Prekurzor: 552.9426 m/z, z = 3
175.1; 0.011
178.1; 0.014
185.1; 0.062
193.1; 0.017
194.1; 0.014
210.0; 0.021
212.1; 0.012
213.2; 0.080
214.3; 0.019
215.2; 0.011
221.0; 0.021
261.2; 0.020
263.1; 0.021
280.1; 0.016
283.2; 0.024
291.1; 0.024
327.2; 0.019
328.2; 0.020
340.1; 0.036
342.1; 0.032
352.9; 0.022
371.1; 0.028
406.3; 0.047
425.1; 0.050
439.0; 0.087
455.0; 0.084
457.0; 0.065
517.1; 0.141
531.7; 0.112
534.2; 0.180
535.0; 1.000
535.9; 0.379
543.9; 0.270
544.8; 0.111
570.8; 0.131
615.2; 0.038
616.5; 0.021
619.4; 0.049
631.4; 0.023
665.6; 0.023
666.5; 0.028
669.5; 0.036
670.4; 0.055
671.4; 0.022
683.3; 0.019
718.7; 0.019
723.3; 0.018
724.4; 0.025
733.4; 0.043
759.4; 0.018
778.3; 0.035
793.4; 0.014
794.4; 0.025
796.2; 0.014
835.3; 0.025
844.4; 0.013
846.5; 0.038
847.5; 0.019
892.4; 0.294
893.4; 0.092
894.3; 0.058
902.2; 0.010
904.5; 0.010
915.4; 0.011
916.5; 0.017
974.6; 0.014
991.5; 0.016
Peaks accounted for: 619.4 y5, 733.4 y6, 846.5 y7, 221.0 b1, 406.3 b6²⁺, 794.4 b6-NH3, 847.5 y7 M+1
Assignment: [Carbamidomethyl]-YSHTHQLNPDFIK
Confidence: very low
Could also be: YSHTH[Carbamidomethyl]QLNPDFIK (very low)
Observed mass: 1655.806 Da

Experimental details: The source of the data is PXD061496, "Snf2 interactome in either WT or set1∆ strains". Sample origin: Saccharomyces cerevisiae. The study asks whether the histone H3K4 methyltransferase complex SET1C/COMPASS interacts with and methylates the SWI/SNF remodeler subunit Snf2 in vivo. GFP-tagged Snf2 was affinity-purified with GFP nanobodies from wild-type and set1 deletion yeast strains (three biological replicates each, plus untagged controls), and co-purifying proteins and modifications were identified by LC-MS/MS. Experimental condition: material: Snf2-GFP affinity purification; extract: GFP nanobody pull-down, in-gel trypsin digest. The proteins were cleaved with trypsin. The mass spectrometer was Orbitrap Fusion. Fragment tolerance: 0.5 m/z.